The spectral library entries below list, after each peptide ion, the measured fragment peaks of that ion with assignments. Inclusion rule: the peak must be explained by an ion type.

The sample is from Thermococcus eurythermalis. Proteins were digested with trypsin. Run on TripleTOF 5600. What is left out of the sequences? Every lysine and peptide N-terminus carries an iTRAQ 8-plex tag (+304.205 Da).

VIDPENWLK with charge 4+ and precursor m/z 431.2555
451.315 [1000] [y(1)+] / 159.090 [927] [imm. W] / 632.386 [693] [b(3)+] /
404.276 [616] [b(1)+] / 305.209 [499] [intact tag] / 517.346 [356] [b(2)+] /
341.137 [308] [internal PEN] / 564.398 [269] [y(2)+] / 376.285 [268] [a(1)+] /
537.310 [193] [y(6)-NH3++] / 858.491 [191] [b(5)+] / 972.533 [191] [b(6)+] /
527.214 [153] [internal PENW] / 729.446 [115] [b(4)+] / 954.511 [77] [b(6)-H2O+] /
993.572 [77] [y(5)+]
How sure: high, 99%

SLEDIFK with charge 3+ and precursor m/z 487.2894
749.390 [1000] [b(4)+] / 392.238 [869] [b(1)+] / 451.315 [529] [y(1)+] /
634.372 [310] [b(3)+] / 505.323 [279] [b(2)+] / 862.488 [165] [b(5)+] /
598.397 [155] [y(2)+] / 606.363 [124] [a(3)+] / 826.483 [62] [y(4)+]
How sure: high, 99%

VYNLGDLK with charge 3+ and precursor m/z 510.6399
404.274 [1000] [b(1)+] / 451.318 [712] [y(1)+] / 136.074 [556] [imm. Y] /
681.391 [347] [b(3)+] / 567.341 [332] [b(2)+] / 564.395 [291] [y(2)+] /
679.412 [187] [y(3)+] / 376.283 [151] [a(1)+] / 539.340 [138] [a(2)+] /
736.435 [111] [y(4)+] / 966.523 [110] [b(6)+] / 555.304 [69] [y(7)-NH3++]
How sure: high, 99%